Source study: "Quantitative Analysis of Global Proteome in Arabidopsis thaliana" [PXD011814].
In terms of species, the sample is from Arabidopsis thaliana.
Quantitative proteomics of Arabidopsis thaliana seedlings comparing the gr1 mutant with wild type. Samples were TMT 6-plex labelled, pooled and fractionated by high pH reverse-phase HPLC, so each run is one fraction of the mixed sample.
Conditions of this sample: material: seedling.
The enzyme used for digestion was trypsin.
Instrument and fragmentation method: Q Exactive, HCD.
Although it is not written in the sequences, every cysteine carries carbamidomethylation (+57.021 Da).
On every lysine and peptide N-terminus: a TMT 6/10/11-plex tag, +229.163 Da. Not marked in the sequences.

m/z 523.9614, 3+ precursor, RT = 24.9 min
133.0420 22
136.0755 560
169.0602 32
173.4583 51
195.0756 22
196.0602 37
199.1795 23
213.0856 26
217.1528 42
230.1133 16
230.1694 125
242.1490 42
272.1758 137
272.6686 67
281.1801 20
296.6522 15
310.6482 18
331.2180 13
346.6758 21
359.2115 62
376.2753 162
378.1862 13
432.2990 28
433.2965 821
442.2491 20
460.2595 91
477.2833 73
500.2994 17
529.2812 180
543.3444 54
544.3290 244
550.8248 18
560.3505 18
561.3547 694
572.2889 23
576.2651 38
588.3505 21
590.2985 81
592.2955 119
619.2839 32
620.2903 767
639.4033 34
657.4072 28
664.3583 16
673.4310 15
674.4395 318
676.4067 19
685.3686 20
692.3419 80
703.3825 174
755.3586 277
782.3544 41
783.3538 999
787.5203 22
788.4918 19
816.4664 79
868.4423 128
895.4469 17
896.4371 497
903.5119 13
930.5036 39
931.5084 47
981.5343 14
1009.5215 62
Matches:
- ETCYLLQGK - near certain, 99%
Chemical formula: C64[13C]8H118N14[15N]2O20S | Cleavages seen: 8 of 8 | Residues the ladder does not order: none
Interpreted peaks:
133.0420 22 imm C(cam)
136.0755 560 imm Y
169.0602 32 unknown
173.4583 51 unknown
195.0756 22 unknown
196.0602 37 unknown
199.1795 23 unknown
213.0856 26 unknown
217.1528 42 y2²⁺
230.1133 16 unknown
230.1694 125 cleaved tag
242.1490 42 int. LQ
272.1758 137 unknown
272.6686 67 y3-NH3²⁺
281.1801 20 y3²⁺
296.6522 15 unknown
310.6482 18 unknown
331.2180 13 a1
346.6758 21 unknown
359.2115 62 b1
376.2753 162 y1
378.1862 13 unknown
432.2990 28 unknown
433.2965 821 y2
442.2491 20 b2-H2O
460.2595 91 b2
477.2833 73 unknown
500.2994 17 unknown
529.2812 180 unknown
543.3444 54 y3-H2O
544.3290 244 y3-NH3
550.8248 18 unknown
560.3505 18 unknown
561.3547 694 y3
572.2889 23 unknown
576.2651 38 unknown
588.3505 21 unknown
590.2985 81 unknown
592.2955 119 a3
619.2839 32 unknown
620.2903 767 b3
639.4033 34 unknown
657.4072 28 y4-NH3
664.3583 16 unknown
673.4310 15 unknown
674.4395 318 y4
676.4067 19 unknown
685.3686 20 unknown
692.3419 80 unknown
703.3825 174 unknown
755.3586 277 a4
782.3544 41 unknown
783.3538 999 b4
787.5203 22 y5
788.4918 19 unknown
816.4664 79 unknown
868.4423 128 a5
895.4469 17 unknown
896.4371 497 b5
903.5119 13 unknown
930.5036 39 unknown
931.5084 47 unknown
981.5343 14 unknown
1009.5215 62 b6
Probable second peptide in the scan: EGSSLLNP/2 at m/z 523.29, with y2 230.1133, b4 590.2985, b5 703.3825, b6 816.4664, b7 930.5036